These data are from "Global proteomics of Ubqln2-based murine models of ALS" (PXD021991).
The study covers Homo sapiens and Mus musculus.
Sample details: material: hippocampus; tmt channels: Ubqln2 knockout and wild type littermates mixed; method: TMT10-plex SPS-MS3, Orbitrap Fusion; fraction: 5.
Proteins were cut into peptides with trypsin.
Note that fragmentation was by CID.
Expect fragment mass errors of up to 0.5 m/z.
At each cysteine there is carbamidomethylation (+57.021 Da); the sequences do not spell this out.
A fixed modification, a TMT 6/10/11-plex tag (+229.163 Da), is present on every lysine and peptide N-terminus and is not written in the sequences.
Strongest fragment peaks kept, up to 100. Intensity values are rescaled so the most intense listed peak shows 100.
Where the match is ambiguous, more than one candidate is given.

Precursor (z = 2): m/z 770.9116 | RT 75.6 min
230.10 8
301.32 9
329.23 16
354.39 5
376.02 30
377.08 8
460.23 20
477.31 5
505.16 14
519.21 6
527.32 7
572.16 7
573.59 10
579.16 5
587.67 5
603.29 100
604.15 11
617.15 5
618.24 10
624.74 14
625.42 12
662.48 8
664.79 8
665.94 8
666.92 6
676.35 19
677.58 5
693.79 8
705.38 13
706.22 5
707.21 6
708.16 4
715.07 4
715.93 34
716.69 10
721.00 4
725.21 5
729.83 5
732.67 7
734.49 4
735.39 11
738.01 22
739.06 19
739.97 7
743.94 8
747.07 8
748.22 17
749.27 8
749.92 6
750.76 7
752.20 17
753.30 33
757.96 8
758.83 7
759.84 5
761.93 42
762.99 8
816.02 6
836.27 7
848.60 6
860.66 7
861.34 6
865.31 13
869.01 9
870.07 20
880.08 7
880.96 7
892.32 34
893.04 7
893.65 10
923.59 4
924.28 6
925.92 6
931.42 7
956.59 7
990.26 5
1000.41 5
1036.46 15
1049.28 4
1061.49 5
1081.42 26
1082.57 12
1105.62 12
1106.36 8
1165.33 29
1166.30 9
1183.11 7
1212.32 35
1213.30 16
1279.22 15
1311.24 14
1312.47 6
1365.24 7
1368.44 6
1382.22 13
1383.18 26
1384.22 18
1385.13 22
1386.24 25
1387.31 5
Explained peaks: 376.02 is y1 +K, 505.16 is y2 +E, 618.24 is y3 +L, 705.38 is y4 +S, 865.31 is y5 +C, 1081.42 is y7 +SE, 1212.32 is y8 +M, 329.23 is b1 +V, 460.23 is b2 +M, 676.35 is b4 +SE, 836.27 is b5 +C, 1036.46 is b7 +SL, 1165.33 is b8 +E, 301.32 is a1, 519.21 is a3, 761.93 is parent-18^2, 377.08 is y1 iso1, 706.22 is y4 iso1, 1082.57 is y7 iso1, 1166.30 is b8 iso1, 1213.30 is y8 iso1
Interpretation: VMSECSLEK
Match probability: 0.99
PTMs: only the fixed ones; Error: +2.9 ppm; Intensity explained: 29%; Backbone bonds with an ion: 7 of 8; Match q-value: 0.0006; Observed mass: 1539.809 Da; Residues the ladder does not order: S3-E4